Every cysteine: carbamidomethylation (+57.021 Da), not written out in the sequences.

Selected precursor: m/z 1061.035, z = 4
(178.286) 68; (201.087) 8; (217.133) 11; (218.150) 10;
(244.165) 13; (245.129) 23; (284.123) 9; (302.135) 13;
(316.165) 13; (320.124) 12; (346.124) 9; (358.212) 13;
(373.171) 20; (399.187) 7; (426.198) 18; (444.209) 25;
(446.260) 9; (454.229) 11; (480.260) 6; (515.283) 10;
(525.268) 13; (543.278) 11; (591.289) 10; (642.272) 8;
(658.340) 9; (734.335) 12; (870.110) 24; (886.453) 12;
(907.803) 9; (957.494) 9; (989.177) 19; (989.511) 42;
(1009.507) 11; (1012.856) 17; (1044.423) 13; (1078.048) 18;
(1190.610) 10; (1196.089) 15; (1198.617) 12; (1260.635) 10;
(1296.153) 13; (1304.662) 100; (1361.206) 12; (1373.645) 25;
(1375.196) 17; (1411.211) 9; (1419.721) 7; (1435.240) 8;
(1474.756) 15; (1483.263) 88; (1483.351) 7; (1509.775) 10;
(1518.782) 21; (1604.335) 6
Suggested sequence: ATEAAVSEEFGLAPFLPDQIHFVHSQELLSRYPDLDAK, 90%
Molecular formula: C193H290N48O60
Calculated mass: 4240.1117 Da
Matched intensity: 73%
Bonds covered: 15 of 37
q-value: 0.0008
From protein: Aspartate--ammonia ligase (asnA, P63624)
Residues: 146-183
Observed mass: 4240.111 Da
Order taken from the database: A1-E3, S7-L12, P17-D18, Q19-I20, H21-V23, H24-Y32, P33-D34, L35-D36, A37-K38
Fragment matches:
201.09,internal EA
217.13,internal PF-CO
218.15,y2
245.13,internal PF
284.12,b3-H2O
302.14,b3
316.17,internal APF
346.12,internal SEE
358.21,internal PFL
373.17,b4
426.20,b5-H2O
444.21,b5
446.26,y4
454.23,internal LPDQ
515.28,a6
525.27,b6-H2O
543.28,b6
591.29,internal PDQIH
658.34,y6
870.11,y22(3+)
886.45,y15(2+)
907.80,y23(3+)
989.18,y25(3+)
989.51,y25(3+) isotope
1012.86,y26(3+)
1078.05,y18(2+)
1198.62,y20(2+)
1296.15,y22-NH3(2+)
1304.66,y22(2+)
1361.21,y23(2+)
1373.65,b14
1474.76,y25-NH3(2+)
1483.26,y25(2+)
1509.78,y26-H2O(2+)
1518.78,y26(2+)

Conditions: The sample was obtained from Escherichia coli. Experimental condition: run type: fraction series; strain: K12; material: affinity pull-down eluate from cell lysate; genotype: SPA-tagged nusG; treatment: anti-FLAG pull-down, bait NusG; extract: sulfo-SDA crosslinked tryptic peptides, peptide size exclusion fraction; fraction: SEC fraction 05. Proteolysis: trypsin. Instrument of acquisition: Orbitrap Fusion Lumos.